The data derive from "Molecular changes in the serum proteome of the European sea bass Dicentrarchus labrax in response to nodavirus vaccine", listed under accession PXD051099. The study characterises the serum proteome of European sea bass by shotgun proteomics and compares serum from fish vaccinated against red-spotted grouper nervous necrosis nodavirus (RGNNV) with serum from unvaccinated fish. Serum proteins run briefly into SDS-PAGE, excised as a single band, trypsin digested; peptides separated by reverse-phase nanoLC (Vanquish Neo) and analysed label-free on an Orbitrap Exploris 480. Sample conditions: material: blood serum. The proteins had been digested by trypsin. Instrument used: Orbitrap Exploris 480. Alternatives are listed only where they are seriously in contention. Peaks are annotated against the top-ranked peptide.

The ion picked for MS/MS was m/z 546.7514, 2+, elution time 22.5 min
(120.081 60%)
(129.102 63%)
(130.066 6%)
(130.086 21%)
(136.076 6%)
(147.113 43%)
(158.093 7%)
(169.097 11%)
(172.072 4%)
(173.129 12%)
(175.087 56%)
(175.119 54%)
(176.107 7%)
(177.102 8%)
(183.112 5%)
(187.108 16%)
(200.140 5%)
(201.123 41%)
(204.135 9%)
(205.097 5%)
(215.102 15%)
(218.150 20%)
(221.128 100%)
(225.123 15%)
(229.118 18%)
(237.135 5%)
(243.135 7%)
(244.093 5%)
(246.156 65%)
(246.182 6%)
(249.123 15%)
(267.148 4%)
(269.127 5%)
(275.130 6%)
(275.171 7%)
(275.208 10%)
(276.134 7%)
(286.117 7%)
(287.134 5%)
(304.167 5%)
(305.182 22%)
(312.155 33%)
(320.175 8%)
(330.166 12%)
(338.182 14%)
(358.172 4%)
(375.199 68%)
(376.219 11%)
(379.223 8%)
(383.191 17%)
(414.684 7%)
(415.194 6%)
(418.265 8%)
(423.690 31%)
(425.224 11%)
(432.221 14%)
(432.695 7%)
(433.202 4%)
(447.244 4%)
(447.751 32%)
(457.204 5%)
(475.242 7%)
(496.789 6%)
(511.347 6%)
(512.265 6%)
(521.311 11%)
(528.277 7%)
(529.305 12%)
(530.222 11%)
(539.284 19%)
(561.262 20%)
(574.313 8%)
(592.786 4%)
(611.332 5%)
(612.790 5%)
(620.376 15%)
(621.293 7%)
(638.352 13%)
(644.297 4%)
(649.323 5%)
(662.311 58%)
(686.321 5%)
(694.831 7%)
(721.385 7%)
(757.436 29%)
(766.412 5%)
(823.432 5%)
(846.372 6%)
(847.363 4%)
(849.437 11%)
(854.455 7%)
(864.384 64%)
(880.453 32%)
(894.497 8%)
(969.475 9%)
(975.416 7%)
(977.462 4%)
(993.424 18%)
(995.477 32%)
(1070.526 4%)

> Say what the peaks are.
[(864.38, "y6"), (662.31, "y5"), (175.12, "y1"), (201.12, "a2"), (423.69, "y6-H2O(2+)"), (561.26, "y4"), (993.42, "y7"), (229.12, "b2"), (432.22, "y3"), (975.42, "y7-H2O"), (158.09, "y1-NH3"), (432.70, "y6(2+)"), (415.19, "y3-NH3"), (846.37, "y6-H2O"), (287.13, "y2-NH3"), (847.36, "y6-NH3"), (644.30, "y5-H2O")]

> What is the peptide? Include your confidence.
VEW(ox)TEQER
Reliability: 90%

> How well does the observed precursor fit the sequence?
theoretical_mz=546.7515; error=-0.1 ppm.

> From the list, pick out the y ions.
y1, y3, y4, y5, y6 and y7.

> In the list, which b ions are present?
b2.

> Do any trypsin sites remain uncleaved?
No.